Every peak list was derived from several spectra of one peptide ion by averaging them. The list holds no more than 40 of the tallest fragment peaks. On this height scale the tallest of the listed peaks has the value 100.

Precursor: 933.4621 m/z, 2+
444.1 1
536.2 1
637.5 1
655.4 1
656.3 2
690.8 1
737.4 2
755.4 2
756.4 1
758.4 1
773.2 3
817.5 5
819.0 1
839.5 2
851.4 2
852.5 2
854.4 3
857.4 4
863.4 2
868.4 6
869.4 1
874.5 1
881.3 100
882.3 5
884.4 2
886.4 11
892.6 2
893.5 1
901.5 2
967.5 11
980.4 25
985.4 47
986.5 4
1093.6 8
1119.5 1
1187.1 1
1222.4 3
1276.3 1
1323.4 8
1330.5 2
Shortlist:
1. MAQLVTELVPTM[Oxidation]DM[Oxidation]VR - secure
PTMs: oxidation on M12 and oxidation on M14 | Theoretical neutral mass: 1864.9097 Da | Matched intensity: 83% | Protein match: Glutamate-1-semialdehyde 2,1-aminomutase (hemL, P23893) | Location: 95-110
Peak assignments: 755.4 [b7-H2O] | 773.2 [b7] | 863.4 [y7-H2O] | 868.4 [b8-H2O] | 881.3 [y7] | 882.3 [y7 M+1] | 886.4 [b8] | 967.5 [b9-H2O] | 980.4 [y8] | 985.4 [b9] | 986.5 [b9 M+1] | 1093.6 [y9] | 1222.4 [y10] | 1323.4 [y11]

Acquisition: Species: Escherichia coli. Spectra were acquired by CID fragmentation. MS2 resolution: low (0.5 m/z tolerance).